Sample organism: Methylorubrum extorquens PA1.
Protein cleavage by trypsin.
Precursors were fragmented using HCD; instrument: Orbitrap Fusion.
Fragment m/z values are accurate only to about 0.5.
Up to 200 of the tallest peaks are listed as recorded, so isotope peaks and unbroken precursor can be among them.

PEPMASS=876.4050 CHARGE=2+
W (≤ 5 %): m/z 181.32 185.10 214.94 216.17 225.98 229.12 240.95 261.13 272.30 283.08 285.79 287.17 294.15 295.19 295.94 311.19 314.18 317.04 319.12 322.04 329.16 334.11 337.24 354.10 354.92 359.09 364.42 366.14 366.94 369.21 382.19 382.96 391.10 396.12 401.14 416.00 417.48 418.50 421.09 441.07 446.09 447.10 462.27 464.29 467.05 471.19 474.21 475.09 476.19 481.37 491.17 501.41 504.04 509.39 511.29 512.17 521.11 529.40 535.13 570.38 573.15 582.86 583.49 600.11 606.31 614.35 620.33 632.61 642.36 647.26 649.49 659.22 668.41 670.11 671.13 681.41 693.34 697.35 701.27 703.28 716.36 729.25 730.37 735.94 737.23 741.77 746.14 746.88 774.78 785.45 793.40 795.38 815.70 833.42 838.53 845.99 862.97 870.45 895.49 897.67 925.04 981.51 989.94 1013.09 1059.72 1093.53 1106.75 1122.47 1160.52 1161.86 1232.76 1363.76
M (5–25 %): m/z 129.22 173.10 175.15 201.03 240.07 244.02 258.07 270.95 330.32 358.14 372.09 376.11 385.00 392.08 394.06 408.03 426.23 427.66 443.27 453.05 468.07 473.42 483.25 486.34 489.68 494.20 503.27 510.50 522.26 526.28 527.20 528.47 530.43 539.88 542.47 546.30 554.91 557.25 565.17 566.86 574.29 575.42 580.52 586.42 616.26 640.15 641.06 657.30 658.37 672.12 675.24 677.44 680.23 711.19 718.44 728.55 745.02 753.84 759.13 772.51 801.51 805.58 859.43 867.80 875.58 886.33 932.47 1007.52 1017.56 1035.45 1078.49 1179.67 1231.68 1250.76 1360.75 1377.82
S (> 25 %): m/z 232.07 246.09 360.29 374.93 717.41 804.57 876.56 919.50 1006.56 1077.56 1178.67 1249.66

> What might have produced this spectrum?
MNEQATASDSPFIQGR
Estimated confidence: 0.99

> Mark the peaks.
175.15: y1, 229.12: b2-NH3, 232.07: y2, 246.09: b2, 358.14: b3-NH3, 360.29: y3, 473.42: y4, 503.27: b4, 546.30: a5, 557.25: b5-NH3, 574.29: b5, 575.42: b5 M+1, 620.33: y5, 657.30: b6-H2O, 658.37: b6-NH3, 659.22: b6-NH3 M+1, 675.24: b6, 717.41: y6, 718.44: y6 M+1, 804.57: y7, 805.58: y7 M+1, 833.42: b8, 919.50: y8, 1006.56: y9, 1007.52: y9 M+1, 1035.45: b10, 1077.56: y10, 1078.49: y10 M+1, 1178.67: y11, 1179.67: y11 M+1, 1231.68: y12-H2O, 1232.76: y12-H2O M+1, 1249.66: y12, 1250.76: y12 M+1, 1360.75: y13-NH3, 1377.82: y13

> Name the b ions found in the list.
b2, b4, b5, b6, b8 and b10.

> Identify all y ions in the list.
y1, y2, y3, y4, y5, y6, y7, y8, y9, y10, y11, y12 and y13.

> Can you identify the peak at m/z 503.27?
The ion b4 accounts for m/z 503.27: the first 4 residues (MNEQ), charge 1+.